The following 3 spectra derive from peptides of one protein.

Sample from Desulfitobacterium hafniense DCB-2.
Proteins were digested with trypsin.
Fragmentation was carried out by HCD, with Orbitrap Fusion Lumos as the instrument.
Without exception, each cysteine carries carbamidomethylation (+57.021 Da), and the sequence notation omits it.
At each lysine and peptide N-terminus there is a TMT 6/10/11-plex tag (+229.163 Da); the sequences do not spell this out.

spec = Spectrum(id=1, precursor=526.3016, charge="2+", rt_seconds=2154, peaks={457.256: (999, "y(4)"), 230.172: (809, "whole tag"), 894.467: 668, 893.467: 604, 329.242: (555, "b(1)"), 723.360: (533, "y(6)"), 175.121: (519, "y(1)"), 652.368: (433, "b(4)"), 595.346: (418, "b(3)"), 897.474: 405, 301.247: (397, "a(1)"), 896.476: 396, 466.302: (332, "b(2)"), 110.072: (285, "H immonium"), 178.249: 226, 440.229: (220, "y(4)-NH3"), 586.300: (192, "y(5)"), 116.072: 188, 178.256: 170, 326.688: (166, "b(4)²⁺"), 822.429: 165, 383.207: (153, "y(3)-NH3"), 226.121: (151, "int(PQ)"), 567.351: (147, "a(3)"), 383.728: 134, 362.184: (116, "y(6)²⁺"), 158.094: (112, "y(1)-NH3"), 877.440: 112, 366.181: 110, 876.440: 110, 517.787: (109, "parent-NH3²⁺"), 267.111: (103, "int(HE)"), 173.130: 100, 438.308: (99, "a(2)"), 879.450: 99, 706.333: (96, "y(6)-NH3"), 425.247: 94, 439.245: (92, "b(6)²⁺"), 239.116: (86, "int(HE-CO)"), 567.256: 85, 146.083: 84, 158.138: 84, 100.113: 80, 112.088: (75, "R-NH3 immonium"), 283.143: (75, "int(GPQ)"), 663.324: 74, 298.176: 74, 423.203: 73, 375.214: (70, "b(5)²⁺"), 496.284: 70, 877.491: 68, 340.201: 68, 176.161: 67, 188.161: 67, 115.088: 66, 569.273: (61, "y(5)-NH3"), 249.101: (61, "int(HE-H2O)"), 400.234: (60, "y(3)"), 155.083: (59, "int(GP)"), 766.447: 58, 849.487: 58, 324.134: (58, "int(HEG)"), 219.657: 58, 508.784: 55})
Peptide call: VHEGPQR (firm)

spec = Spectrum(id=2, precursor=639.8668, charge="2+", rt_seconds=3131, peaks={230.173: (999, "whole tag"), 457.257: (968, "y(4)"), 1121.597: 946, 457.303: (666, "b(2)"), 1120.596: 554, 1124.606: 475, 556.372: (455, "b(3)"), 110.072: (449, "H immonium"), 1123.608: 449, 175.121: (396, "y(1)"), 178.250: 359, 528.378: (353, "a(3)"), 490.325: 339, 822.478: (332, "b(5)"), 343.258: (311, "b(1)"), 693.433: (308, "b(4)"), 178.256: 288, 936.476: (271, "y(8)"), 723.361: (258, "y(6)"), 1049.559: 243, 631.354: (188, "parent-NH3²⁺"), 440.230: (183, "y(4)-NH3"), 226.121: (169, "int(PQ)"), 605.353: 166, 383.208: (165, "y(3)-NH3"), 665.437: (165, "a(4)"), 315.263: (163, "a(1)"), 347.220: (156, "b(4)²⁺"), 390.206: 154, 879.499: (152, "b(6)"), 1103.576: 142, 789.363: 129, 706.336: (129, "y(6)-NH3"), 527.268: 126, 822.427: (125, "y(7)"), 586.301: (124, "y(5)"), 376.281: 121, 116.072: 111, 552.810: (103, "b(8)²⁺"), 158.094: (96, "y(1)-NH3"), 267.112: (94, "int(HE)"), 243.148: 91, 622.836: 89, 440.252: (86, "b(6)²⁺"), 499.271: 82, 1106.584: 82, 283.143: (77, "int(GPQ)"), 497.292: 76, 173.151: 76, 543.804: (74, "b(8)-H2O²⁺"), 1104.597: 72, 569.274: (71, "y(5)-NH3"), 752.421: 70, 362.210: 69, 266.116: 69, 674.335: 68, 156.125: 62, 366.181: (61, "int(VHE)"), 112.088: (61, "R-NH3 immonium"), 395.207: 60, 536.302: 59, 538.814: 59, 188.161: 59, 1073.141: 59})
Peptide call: LNVHEGPQR (firm)

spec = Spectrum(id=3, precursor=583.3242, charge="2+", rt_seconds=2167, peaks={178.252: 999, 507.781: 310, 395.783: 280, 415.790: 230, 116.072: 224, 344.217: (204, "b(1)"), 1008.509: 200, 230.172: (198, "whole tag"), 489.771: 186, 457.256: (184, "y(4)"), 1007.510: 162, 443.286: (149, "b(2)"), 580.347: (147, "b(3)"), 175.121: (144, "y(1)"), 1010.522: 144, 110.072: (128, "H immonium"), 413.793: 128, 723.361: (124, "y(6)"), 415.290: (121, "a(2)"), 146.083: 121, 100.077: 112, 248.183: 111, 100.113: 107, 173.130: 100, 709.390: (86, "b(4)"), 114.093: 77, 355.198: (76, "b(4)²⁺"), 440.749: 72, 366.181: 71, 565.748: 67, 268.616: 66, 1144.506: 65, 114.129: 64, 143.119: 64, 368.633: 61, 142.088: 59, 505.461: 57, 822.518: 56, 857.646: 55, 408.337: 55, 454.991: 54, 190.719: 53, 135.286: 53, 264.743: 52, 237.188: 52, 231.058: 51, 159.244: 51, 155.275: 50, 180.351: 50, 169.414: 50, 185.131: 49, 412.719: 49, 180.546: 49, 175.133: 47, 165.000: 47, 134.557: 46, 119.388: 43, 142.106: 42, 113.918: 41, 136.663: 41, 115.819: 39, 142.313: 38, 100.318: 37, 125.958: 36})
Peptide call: NVHEGPQR (good)

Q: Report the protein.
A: Peptidase M24 (Dhaf_4587, B8FWU0).

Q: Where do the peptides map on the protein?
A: LNVHEGPQR (475-483), NVHEGPQR (476-483), VHEGPQR (477-483).

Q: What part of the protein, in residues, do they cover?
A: The peptides include 9 of the 590 residues of the protein (2%).